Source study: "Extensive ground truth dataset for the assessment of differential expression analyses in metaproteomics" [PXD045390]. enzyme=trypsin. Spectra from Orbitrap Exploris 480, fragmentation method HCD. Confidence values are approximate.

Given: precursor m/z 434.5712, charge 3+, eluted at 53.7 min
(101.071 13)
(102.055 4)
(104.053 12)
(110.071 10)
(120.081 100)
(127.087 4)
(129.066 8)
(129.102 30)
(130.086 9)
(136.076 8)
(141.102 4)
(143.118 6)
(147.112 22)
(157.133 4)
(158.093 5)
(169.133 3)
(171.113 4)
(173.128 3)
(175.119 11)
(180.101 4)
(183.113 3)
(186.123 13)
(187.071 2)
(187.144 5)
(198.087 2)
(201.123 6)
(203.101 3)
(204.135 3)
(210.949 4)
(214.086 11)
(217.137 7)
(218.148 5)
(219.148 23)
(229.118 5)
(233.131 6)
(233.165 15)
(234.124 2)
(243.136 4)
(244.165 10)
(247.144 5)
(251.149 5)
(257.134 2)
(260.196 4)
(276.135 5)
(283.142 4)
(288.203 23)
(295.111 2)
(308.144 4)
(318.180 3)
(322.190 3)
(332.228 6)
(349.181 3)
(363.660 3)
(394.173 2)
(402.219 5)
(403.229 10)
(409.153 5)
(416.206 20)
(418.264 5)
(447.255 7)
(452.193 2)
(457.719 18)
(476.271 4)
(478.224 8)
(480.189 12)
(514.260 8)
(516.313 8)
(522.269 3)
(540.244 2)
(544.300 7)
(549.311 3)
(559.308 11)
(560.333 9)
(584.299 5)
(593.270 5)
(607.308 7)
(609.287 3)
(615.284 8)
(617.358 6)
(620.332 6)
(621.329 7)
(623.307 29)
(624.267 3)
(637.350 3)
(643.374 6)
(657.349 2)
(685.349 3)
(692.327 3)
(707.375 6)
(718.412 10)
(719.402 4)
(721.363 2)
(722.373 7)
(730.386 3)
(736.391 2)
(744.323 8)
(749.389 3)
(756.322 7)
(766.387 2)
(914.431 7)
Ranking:
1) MRQPATTIDLR (confidence 90%)
Modifications: none
Theoretical neutral mass: 1300.6922 Da
Measured neutral mass: 1300.692 Da
Order taken from the database: M1-Q3
Annotated peaks:
m/z 101.071: immonium Q
m/z 104.053: immonium M
m/z 158.093: y1-NH3
m/z 175.119: y1
m/z 257.134: b4++
m/z 288.203: y2
m/z 403.229: y3
m/z 416.206: b3
m/z 516.313: y4
m/z 584.299: b5
m/z 617.358: y5
m/z 657.349: a6
m/z 685.349: b6
m/z 718.412: y6
Likely interfering peptide: FM[Oxidation]NAIM[Oxidation]LDGKK, charge 3, m/z 433.89; its peaks: y1 147.112, b2 295.111, y3 332.228, b3 409.153, y4 447.255, b4 480.189, y6 707.375